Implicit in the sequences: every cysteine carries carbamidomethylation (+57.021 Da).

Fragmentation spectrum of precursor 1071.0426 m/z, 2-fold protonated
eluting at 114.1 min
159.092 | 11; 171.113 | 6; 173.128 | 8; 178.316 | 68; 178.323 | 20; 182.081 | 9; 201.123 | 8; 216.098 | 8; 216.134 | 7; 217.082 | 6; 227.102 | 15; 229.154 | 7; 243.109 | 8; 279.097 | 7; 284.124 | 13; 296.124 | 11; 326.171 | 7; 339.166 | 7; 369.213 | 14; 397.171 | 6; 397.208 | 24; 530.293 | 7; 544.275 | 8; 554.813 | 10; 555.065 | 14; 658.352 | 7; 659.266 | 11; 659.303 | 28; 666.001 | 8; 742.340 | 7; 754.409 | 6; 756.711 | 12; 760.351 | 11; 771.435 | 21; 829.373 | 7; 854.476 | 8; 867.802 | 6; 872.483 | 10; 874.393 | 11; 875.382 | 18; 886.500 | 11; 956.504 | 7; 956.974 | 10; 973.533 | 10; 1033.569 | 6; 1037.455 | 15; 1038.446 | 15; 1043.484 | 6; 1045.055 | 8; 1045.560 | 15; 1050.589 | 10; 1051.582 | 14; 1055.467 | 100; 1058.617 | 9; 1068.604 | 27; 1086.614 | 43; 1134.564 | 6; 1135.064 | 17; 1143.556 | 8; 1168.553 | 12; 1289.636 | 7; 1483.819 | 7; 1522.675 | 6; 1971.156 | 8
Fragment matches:
m/z 182.08: y1
m/z 296.12: y2
m/z 397.17: y3
m/z 659.27: y5
m/z 829.37: y7
m/z 1055.47: y9
m/z 1168.55: y10
m/z 201.12: b2
m/z 530.29: b5
m/z 658.35: b6
m/z 771.44: b7
m/z 872.48: b8
m/z 973.53: b9
m/z 1086.61: b10
m/z 279.10: y2-NH3
m/z 1037.46: y9-H2O
m/z 1038.45: y9-NH3
m/z 754.41: b7-NH3
m/z 854.48: b8-H2O
m/z 956.50: b9-NH3
m/z 1068.60: b10-H2O
m/z 173.13: a2
m/z 1058.62: a10
m/z 171.11: internal GI
m/z 216.10: internal TN
m/z 216.13: internal SK
m/z 217.08: internal DT
m/z 227.10: internal PE
m/z 243.11: internal NQ
m/z 284.12: internal PEG
m/z 397.21: internal LPEG
m/z 544.28: internal PEGIF
m/z 659.30: internal PEGIFD
Peptide matches:
* SLSKNQLTTLPEGIFDTNY | 99%
Formula: C95H149N23O33
Explained intensity: 57%
Bond coverage: 12 of 18
Source protein: Carboxypeptidase N subunit 2 (CPN2, P22792)
Species: Homo sapiens
Observed mass: 2140.071 Da

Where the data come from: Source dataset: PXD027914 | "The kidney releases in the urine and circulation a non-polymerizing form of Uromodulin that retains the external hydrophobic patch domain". The sample was sourced from Homo sapiens. Experimental condition: method: Orbitrap Fusion Lumos, chymotrypsin digest, EThcD. The digesting enzyme was chymotrypsin. Fragmentation mode: HCD.